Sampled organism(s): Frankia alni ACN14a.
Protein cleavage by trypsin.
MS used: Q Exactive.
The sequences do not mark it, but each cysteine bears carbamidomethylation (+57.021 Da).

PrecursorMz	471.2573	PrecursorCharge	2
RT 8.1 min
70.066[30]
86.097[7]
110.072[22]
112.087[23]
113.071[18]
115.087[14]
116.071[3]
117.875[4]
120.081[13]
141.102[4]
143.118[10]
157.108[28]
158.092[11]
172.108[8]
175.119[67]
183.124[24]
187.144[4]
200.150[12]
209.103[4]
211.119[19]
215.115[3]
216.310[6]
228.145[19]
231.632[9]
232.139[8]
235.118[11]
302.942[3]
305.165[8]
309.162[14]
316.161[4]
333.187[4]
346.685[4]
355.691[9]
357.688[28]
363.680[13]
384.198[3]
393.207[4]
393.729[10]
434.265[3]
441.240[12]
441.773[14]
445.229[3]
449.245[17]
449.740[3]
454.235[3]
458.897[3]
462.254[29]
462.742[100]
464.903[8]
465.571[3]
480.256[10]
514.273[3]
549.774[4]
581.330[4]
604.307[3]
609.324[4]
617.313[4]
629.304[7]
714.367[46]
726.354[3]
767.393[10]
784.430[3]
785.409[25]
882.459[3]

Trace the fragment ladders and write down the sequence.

The neutral mass calculated from the precursor m/z 471.2573 and charge 2+ is 940.500 Da.

With water plus a proton (19.018) as the starting point, the y ladder from the C-terminus reads:
y1 175.119: +156.101 = R
y2 232.139: +57.020 = G
y3 333.187: +101.048 = T
y4 480.256: +147.069 = F
y5 617.313: +137.057 = H
y6 714.367: +97.054 = P
y7 785.409: +71.042 = A
Taking the last y ion from MH+ leaves 156.10 = R

b ladder from the N-terminus, baseline proton = 1.007:
b2 228.145: +227.138 = perhaps A + R, or L/I + N, or Q + V (order unknown)
b4 462.254: +234.109 = perhaps A + Y, or F + S, or H + P (order unknown)
b5 609.324: +147.070 = F
b7 767.393: +158.069 = perhaps A + S, or G + T (order unknown)
What remains between the final b ion and the whole peptide (MH+, less water)? 156.10 = R

RAPHFTGR, calculated mass 940.499 Da, is the peptide that was matched.

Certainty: 0.99
Fragment annotation:
imm(P): 70.066
imm(H): 110.072
imm(R-NH3): 112.087
imm(F): 120.081
y1-H2O: 157.108
y1-NH3: 158.092
y1: 175.119
a2: 200.150
b2-NH3: 211.119
y2-NH3: 215.115
b2: 228.145
b4++: 231.632
y2: 232.139
PH internal: 235.118
b5++: 305.165
y5++: 309.162
y3-NH3: 316.161
y3: 333.187
b6-H2O++: 346.685
b6++: 355.691
y6++: 357.688
b7++: 384.198
y7++: 393.207
a4: 434.265
b4-NH3: 445.229
b4: 462.254
precursor-NH3++: 462.742
y4: 480.256
a5: 581.330
b5: 609.324
y5: 617.313
y6: 714.367
b7: 767.393
y7: 785.409